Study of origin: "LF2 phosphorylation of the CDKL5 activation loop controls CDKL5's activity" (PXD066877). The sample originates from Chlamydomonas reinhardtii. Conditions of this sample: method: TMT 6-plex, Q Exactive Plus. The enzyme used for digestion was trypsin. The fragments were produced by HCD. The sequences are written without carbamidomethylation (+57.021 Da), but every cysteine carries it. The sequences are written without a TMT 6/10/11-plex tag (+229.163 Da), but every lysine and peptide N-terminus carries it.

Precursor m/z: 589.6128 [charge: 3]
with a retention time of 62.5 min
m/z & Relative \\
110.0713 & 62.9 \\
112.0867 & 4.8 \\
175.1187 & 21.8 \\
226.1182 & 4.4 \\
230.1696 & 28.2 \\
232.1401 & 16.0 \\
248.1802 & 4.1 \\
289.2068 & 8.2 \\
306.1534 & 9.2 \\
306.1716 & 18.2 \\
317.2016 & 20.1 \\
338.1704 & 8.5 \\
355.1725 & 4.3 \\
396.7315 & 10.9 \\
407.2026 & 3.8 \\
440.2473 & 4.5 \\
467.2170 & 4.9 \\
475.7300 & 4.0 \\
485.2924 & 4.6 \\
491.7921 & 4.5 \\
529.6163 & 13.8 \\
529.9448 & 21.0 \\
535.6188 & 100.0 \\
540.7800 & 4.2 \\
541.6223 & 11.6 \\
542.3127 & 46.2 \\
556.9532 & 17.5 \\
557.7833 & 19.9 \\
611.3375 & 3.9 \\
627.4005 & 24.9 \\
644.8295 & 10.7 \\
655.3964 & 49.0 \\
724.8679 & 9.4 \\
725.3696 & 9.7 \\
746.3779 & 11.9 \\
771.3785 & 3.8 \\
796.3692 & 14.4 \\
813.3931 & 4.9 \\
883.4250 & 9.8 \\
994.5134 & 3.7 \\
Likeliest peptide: SPAGLHSDS(+79.97)M(+15.99)RQR [confident]
Molecular formula: C65[13C]4H117N23[15N]O26PS
Monoisotopic mass: 1765.8134 Da
Mass error: +1.8 ppm
Matched intensity: 50%
Protein: Fibrocystin-L (CHLRE_07g340450v5, A0A2K3DKH4)
Protein positions: 4937-4949
Protein's organism: Chlamydomonas reinhardtii
Interpreted peaks: H immonium (110.07), R-NH3 immonium (112.09), y1 (175.12), int. PAG (226.12), tag ion (230.17), a1 (289.21), b1 (317.20), y5-H3PO4^2 (338.17), b6^2 (396.73), b7^2 (440.25), b3 (485.29), b4 (542.31), parent-H3PO4^3 (556.95), a5 (627.40), b5 (655.40), b8 (994.51)